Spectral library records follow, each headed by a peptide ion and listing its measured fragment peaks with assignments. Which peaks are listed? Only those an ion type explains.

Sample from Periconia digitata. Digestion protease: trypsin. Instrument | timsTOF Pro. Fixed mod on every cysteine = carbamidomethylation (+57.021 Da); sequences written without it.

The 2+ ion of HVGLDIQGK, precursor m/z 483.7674
209.137	35	a2
237.131	37	b2
286.138	12	internal GLD
294.155	15	b3
314.179	36	y3-H2O
332.190	54	y3
379.239	19	a4
385.205	21	internal VGLD
399.219	56	internal GLDI
407.235	33	b4
445.273	101	y4
474.765	15	precursor-H2O++
504.249	24	b5-H2O
522.263	317	b5
543.268	23	y5-NH3
560.298	56	y5
607.350	98	a6
617.336	12	b6-H2O
635.348	222	b6
673.381	35	y6
712.393	22	y7-H2O
713.380	68	y7-NH3
730.404	880	y7
735.413	48	a7
746.378	14	b7-NH3
763.404	148	b7
812.449	35	y8-NH3
820.427	82	b8
829.473	388	y8
966.526	999	precursor
Confidence: 0.99

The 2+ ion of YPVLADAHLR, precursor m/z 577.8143
233.126	39	a2
261.121	23	b2
360.189	58	b3
395.163	10	internal ADAH
398.235	16	y7++
408.235	37	y3-NH3
425.257	36	y3
445.279	15	a4
473.269	53	b4
479.268	29	y4-NH3
544.304	17	b5
568.804	20	precursor-H2O++
569.307	66	precursor-NH3++
611.320	273	y5
664.338	11	y6-H2O
665.317	80	y6-NH3
682.355	656	y6
778.424	79	y7-NH3
795.443	948	y7
877.483	15	y8-NH3
894.511	698	y8
991.553	999	y9
1154.620	803	precursor
Confidence: 0.99

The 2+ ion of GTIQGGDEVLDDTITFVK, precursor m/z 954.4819
457.234	12	b5
494.296	20	y4
611.276	13	b7-H2O
697.854	15	y12++
708.422	35	y6
740.312	13	b8-H2O
840.390	14	b9-NH3
857.398	45	b9
938.476	55	y8
945.492	11	precursor-H2O++
970.489	11	b10
1051.568	70	y9
1150.625	42	y10
1279.661	15	y11
1376.656	12	y12-H2O
1394.688	20	y12
1508.710	20	y14
1636.789	122	y15
1749.852	54	y16
1907.951	999	precursor
Confidence: 0.99

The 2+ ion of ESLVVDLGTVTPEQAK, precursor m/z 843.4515
312.151	46	b3-H2O
328.194	25	y3-H2O
411.220	147	b4-H2O
429.228	277	b4
510.284	66	b5-H2O
522.282	30	y10++
528.310	141	b5
572.299	474	y5
615.333	26	a6
620.828	28	y12-NH3++
625.314	72	b6-H2O
643.321	224	b6
673.346	457	y6
728.408	56	a7
756.412	251	b7
772.412	269	y7
813.425	126	b8
873.463	329	y8
896.484	25	b9-H2O
912.462	106	y9-H2O
914.476	44	b9
930.486	999	y9
995.534	142	b10-H2O
1013.536	85	b10
1043.564	117	y10
1096.590	36	b11-H2O
1114.601	46	b11
1140.585	81	y11-H2O
1158.593	528	y11
1257.672	347	y12
1685.880	874	precursor
Confidence: 0.99